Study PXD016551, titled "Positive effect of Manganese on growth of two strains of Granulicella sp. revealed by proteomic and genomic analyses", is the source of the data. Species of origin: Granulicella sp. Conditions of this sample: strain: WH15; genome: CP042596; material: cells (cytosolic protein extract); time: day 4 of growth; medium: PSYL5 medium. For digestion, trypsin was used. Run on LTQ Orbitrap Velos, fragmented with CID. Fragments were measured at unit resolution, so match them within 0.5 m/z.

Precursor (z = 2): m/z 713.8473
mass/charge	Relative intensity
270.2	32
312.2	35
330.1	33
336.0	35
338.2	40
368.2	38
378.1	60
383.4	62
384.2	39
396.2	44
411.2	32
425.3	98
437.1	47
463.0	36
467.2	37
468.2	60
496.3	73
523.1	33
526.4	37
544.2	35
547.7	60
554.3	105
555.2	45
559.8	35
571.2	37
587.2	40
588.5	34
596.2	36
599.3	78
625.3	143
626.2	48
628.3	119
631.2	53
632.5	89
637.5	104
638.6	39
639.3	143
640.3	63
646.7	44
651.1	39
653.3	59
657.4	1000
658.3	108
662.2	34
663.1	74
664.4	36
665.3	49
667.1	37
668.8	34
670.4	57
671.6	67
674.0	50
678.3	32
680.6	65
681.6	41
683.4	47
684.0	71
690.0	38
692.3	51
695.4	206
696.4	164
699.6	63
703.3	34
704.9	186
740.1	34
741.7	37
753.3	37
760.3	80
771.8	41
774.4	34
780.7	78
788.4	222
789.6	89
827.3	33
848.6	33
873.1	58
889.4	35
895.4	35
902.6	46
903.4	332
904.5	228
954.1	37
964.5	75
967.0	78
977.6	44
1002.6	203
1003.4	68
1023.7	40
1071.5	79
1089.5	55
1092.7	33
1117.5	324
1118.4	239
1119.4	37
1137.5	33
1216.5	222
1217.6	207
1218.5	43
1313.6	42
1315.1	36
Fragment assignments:
338.2 → y_2
425.3 → b_4
467.2 → y_3
496.3 → a_5
554.3 → y_4
555.2 → y_4 13C
625.3 → y_5
626.2 → y_5 13C
639.3 → b_6
640.3 → b_6 13C
657.4 → y_11^2+
704.9 → precursor-18^2+
788.4 → y_6
789.6 → y_6 13C
903.4 → y_7
904.5 → y_7 13C
1002.6 → y_8
1003.4 → y_8 13C
1071.5 → b_10-18
1089.5 → b_10
1117.5 → y_9
1118.4 → y_9 13C
1216.5 → y_10
1217.6 → y_10 13C
1313.6 → y_11
Call: LPVDVDYASEYR
Chance of being right: 99%
Source protein: Glutamine--fructose-6-phosphate aminotransferase [isomerizing] (glmS, A0A4Q0STS5) | Protein positions: 356-367 | Residues the ladder does not order: Y11-R12